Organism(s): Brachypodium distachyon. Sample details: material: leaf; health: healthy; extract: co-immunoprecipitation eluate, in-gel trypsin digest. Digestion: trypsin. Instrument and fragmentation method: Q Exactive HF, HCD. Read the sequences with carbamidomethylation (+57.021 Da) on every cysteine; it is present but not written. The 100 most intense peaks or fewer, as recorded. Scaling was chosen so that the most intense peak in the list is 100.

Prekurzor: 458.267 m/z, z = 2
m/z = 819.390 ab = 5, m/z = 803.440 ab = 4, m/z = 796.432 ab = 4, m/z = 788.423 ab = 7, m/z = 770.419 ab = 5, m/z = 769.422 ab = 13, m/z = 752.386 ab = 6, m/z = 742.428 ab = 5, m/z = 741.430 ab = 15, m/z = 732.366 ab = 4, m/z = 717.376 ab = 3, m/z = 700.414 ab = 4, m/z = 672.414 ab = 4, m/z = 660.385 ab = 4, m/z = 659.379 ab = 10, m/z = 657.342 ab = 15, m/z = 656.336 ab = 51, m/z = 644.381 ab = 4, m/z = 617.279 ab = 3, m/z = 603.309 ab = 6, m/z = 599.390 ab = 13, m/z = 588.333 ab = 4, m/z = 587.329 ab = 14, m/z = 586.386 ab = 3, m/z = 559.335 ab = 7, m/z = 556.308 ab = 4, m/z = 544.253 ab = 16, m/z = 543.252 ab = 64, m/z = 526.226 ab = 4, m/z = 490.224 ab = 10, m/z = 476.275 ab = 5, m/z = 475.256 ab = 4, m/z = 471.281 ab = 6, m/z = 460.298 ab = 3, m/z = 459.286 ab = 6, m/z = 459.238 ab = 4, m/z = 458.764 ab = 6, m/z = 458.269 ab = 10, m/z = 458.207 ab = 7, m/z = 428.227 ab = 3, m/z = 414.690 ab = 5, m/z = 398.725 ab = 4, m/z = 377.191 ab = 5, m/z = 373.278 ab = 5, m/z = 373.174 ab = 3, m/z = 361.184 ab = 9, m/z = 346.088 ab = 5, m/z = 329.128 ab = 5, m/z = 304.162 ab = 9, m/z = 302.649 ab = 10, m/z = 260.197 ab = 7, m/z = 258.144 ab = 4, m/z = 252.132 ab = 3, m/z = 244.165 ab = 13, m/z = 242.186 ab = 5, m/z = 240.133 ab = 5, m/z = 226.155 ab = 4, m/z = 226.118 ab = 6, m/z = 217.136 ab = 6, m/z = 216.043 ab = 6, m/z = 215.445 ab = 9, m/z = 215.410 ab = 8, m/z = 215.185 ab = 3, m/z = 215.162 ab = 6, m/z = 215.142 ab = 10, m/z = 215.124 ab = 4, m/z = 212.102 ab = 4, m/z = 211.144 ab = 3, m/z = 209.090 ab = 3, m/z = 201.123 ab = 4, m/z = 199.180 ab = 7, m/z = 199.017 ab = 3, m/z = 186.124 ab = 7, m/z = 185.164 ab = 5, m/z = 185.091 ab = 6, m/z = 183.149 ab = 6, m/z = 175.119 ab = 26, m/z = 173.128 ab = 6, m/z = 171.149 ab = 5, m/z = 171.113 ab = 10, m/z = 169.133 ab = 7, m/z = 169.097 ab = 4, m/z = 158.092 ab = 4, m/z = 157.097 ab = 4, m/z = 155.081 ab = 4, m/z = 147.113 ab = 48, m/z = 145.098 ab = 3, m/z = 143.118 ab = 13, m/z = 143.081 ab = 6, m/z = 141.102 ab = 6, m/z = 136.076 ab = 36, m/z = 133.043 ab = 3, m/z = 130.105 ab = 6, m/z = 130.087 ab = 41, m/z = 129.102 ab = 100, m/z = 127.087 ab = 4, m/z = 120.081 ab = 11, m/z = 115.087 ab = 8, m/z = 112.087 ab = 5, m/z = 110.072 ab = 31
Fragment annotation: 147.113 [y1]; 260.197 [y2]; 373.278 [y3]; 428.227 [b4]; 543.252 [b5]; 656.336 [b6]; 769.422 [b7]; 129.102 [y1-H2O]; 130.087 [y1-NH3]; 242.186 [y2-H2O]; 471.281 [y4-NH3]; 526.226 [b5-NH3]; 752.386 [b7-NH3]; 741.430 [a7]; 458.269 [p++]; 112.087 [Imm-R-NH3]; 130.105 [y1-H2O 13C]; 544.253 [b5 13C]; 657.342 [b6 13C]; 742.428 [a7 13C]; 770.419 [b7 13C]
Possible sequences:
#1 REAADLIK [50%]
#2 REAADIIK [50%]
These differ only by I and L, which have the same mass.